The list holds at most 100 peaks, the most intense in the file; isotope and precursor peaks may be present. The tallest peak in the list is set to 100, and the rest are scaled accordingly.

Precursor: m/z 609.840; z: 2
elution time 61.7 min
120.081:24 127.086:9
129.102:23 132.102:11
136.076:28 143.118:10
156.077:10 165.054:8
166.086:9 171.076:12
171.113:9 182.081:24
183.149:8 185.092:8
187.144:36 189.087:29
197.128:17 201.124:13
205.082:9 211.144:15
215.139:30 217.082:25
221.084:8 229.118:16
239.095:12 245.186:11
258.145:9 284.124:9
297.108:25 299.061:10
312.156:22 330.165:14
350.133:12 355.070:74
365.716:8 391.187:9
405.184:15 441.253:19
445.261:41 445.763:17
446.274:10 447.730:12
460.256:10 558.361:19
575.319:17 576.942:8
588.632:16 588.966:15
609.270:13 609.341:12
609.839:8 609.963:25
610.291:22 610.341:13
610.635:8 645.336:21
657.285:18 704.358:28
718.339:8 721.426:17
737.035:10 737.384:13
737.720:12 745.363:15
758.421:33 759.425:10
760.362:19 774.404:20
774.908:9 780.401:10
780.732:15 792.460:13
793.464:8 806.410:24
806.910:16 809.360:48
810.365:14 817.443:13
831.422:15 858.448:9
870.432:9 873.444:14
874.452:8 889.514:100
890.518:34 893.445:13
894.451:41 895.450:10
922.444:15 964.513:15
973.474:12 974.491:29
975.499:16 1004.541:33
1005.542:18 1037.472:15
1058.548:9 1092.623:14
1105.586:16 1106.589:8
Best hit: ITDPAYKGQIL
Confidence: 99%
Could also be: none found
Mods: none; Formula: C56H91N13O17; Matched intensity: 33%; Bond coverage: 8 of 10; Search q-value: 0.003; Source protein: Carbamoyl-phosphate synthase [ammonia], mitochondrial (CPS1, P31327); Protein positions: 84-94; Protein's organism: Homo sapiens; Observed mass: 1217.665 Da; Stretches of unproven order: K7-Q9
Peaks accounted for:
m/z 889.514: y8
m/z 445.261: y8^2
m/z 187.144: a2
m/z 890.518: y8 13C
m/z 1004.541: y9
m/z 215.139: b2
m/z 974.491: b9
m/z 136.076: imm(Y)
m/z 312.156: b3-H2O
m/z 645.336: PAYKGQ internal
m/z 558.361: y5
m/z 1005.542: y9 13C
m/z 197.128: b2-H2O
m/z 721.426: y6
m/z 445.763: y8^2 13C
m/z 1105.586: y10
m/z 975.499: b9 13C
m/z 330.165: b3
m/z 792.460: y7
m/z 245.186: y2
m/z 132.102: y1
m/z 460.256: PAYK internal
m/z 284.124: DPA internal
m/z 1106.589: y10 13C
m/z 609.839: p^2
m/z 793.464: y7 13C

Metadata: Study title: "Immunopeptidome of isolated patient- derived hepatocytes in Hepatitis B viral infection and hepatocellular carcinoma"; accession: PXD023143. The sample material stems from Homo sapiens. The sample: extract: HLA-I bound peptides (immunoprecipitation). A protease was not used on the sample before the peptides were measured. The peptide ions were fragmented by HCD; the mass spectrometer was Orbitrap Fusion Lumos.